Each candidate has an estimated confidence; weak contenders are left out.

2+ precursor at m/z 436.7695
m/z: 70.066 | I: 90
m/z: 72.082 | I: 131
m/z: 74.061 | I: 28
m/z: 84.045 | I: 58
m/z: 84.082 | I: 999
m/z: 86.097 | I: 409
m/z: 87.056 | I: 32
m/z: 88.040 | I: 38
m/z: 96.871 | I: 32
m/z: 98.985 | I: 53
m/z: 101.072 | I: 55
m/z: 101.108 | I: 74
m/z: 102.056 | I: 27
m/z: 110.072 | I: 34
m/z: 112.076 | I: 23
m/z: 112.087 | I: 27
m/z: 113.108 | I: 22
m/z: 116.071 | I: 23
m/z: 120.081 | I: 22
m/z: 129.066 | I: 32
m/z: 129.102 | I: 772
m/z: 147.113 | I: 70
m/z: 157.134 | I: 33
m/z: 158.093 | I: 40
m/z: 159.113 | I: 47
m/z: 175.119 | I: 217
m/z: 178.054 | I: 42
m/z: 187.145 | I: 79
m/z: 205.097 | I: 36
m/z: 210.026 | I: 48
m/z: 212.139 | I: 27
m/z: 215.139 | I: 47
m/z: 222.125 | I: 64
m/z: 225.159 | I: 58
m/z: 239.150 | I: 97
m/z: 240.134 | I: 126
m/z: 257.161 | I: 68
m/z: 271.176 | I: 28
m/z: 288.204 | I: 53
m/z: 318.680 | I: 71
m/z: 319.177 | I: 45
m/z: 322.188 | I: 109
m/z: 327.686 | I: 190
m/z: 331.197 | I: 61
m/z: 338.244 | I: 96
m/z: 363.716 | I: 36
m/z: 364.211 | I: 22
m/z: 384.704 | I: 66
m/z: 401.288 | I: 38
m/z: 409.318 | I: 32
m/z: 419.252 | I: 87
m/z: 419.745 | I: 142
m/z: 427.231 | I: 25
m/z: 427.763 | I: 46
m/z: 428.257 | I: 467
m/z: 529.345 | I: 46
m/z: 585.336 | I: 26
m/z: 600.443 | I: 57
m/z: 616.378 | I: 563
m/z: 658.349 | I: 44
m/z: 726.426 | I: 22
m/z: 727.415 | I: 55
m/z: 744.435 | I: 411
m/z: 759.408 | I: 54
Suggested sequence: KQSQILR
Certainty: very high, 99%
Runners-up: none
Modifications: none
Formula: C37H69N13O11
Calculated mass: 871.5240 Da
Explained intensity: 57%
Cleavages seen: 6 of 6
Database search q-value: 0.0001
Precursor neutral mass: 871.524 Da
Labelled peaks: 84.082: imm. K-NH3; 616.378: y5; 428.257: p-NH3++; 744.435: y6; 86.097: imm. L/I; 175.119: y1; 240.134: b2-NH3; 239.150: b2-H2O; 101.108: a1; 257.161: b2; 84.045: imm. Q-NH3; 727.415: y6-NH3; 101.072: imm. Q; 288.204: y2; 427.763: p-H2O++; 529.345: y4; 158.093: y1-NH3; 401.288: y3; 363.716: y6-H2O++; 271.176: y2-NH3; 112.087: imm. R-NH3; 585.336: b5; 364.211: y6-NH3++; 726.426: y6-H2O

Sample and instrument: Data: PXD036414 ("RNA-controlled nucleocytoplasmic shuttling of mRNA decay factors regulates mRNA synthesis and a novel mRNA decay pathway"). The sample comes from Saccharomyces cerevisiae. FLAG-tagged Xrn1 interactome affinity purified from yeast, separated by SDS-PAGE, in-gel trypsin digestion, LC-MS/MS on Q Exactive. Recorded for this sample: treatment: anti-FLAG pull-down (bait Xrn1-FLAG); extract: SDS-PAGE in-gel tryptic digest. Digestion: trypsin. Fragmentation: HCD; instrument: Q Exactive.